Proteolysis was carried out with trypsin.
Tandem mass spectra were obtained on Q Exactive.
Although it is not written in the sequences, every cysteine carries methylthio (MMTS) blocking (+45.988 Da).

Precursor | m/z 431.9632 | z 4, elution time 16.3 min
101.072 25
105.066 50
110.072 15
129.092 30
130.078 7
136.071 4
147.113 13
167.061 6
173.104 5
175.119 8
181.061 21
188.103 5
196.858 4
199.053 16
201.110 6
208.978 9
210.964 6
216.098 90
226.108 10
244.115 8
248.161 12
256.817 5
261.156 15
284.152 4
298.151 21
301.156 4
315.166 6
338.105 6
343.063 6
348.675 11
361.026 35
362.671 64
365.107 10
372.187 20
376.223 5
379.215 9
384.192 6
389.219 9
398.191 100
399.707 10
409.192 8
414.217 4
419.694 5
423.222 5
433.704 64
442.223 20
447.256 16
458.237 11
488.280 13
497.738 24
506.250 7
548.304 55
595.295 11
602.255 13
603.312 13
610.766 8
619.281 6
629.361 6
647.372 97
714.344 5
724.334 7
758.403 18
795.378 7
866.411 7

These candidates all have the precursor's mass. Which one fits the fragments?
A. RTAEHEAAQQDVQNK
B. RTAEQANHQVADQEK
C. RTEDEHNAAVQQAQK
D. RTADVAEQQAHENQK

A = RTAEHEAAQQDVQNK. The number of matched b and y ions is 16 for A, 2 for B, 1 for C and 3 for D.

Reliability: 99%
Ion assignments: {"147.113": "y1", "261.156": "y2", "389.219": "y3", "488.280": "y4", "603.312": "y5", "458.237": "b4", "595.295": "b5", "298.151": "b5++", "724.334": "b6", "362.671": "b6++", "795.378": "b7", "398.191": "b7++", "866.411": "b8", "433.704": "b8++", "497.738": "b9++", "619.281": "b11++", "372.187": "y3-NH3", "714.344": "y6-NH3", "610.766": "b11-NH3++", "101.072": "Imm-Q", "110.072": "Imm-H"}